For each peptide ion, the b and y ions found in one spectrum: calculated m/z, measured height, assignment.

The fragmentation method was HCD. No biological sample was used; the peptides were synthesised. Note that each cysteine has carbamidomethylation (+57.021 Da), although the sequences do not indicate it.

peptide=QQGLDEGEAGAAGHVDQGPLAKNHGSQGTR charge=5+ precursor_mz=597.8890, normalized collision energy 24
175.12 (1) [y1] / 257.12 (5) [b2] / 286.14 (3) [y8+++]
303.15 (1) [y6++] / 314.15 (1) [b3] / 333.19 (1) [y3]
371.68 (1) [y7++] / 422.56 (4) [y12+++] / 427.23 (3) [b4]
428.70 (1) [y8++] / 441.57 (2) [y13+++] / 461.25 (1) [y4]
492.75 (1) [y9++] / 522.60 (1) [y15+++] / 528.27 (2) [y10++]
542.26 (5) [b5] / 548.28 (1) [y5] / 555.62 (1) [y16+++]
584.81 (2) [y11++] / 601.31 (4) [y17+++] / 605.30 (2) [y6]
620.31 (12) [y18+++] / 633.34 (4) [y12++] / 643.99 (22) [y19+++]
661.85 (3) [y13++] / 667.67 (17) [y20+++] / 671.30 (7) [b6]
686.68 (100) [y21+++] / 710.36 (63) [y22+++] / 725.88 (2) [y14++]
728.32 (9) [b7] / 753.37 (7) [y23+++] / 768.34 (1) [b16++]
772.38 (15) [y24+++] / 783.39 (2) [y15++] / 794.38 (1) [b24+++]
815.39 (3) [y25+++] / 832.93 (1) [y16++] / 853.74 (4) [y26+++]
856.40 (1) [y8] / 857.36 (13) [b8] / 860.88 (1) [b18++]
901.46 (1) [y17++] / 928.40 (1) [b9] / 985.42 (1) [b10]

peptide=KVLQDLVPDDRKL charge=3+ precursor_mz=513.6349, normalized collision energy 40
132.10 (3) [y1] / 208.65 (1) [y3++] / 228.17 (2) [b2]
235.16 (2) [b4++] / 260.20 (3) [y2] / 266.17 (2) [y4++]
292.67 (2) [b5++] / 323.68 (1) [y5++] / 341.25 (7) [b3]
372.21 (36) [y6++] / 416.30 (20) [y3] / 421.74 (1) [y7++]
469.31 (5) [b4] / 531.32 (59) [y4] / 584.34 (59) [b5]
646.35 (27) [y5] / 697.42 (25) [b6] / 743.40 (100) [y6]
796.49 (2) [b7] / 842.47 (4) [y7] / 955.56 (1) [y8]
1070.58 (1) [y9] / 1198.64 (1) [y10]

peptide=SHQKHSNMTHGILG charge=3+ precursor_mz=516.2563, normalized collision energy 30
189.12 (28) [y2] / 225.10 (26) [b2] / 302.21 (1) [y3]
309.66 (3) [b5++] / 353.16 (8) [b3] / 475.72 (3) [b8++]
481.25 (3) [b4] / 526.24 (5) [b9++] / 533.76 (2) [y10++]
594.77 (8) [b10++] / 597.81 (1) [y11++] / 618.31 (1) [b5]
623.28 (100) [b11++] / 661.84 (2) [y12++] / 679.82 (33) [b12++]
728.38 (1) [y7] / 736.36 (1) [b13++] / 819.39 (1) [b7]
842.42 (1) [y8] / 929.45 (2) [y9] / 950.43 (1) [b8]
1051.47 (2) [b9] / 1066.51 (1) [y10]

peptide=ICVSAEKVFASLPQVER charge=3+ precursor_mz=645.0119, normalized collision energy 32
175.12 (12) [y1] / 274.12 (37) [b2] / 304.16 (3) [y2]
314.67 (26) [y5++] / 371.22 (2) [y6++] / 373.19 (5) [b3]
403.23 (6) [y3] / 460.22 (1) [b4] / 531.29 (7) [y4]
628.34 (100) [y5] / 637.37 (9) [y11++] / 660.30 (4) [b6]
737.41 (3) [y13++] / 741.43 (9) [y6] / 780.92 (13) [y14++]
788.40 (3) [b7] / 828.46 (26) [y7] / 830.46 (16) [y15++]
887.47 (3) [b8] / 899.49 (24) [y8] / 910.47 (11) [y16++]
1034.53 (2) [b9] / 1046.56 (45) [y9] / 1105.57 (1) [b10]
1145.63 (16) [y10] / 1192.60 (2) [b11] / 1273.73 (3) [y11]
1305.69 (1) [b12] / 1402.77 (1) [y12]

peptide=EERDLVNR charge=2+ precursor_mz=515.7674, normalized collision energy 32
175.12 (51) [y1] / 289.16 (8) [y2] / 386.72 (28) [y6++]
388.23 (12) [y3] / 451.25 (100) [y7++] / 501.31 (17) [y4]
530.22 (11) [b4] / 616.34 (14) [y5] / 643.30 (10) [b5]
742.37 (17) [b6] / 856.42 (14) [b7]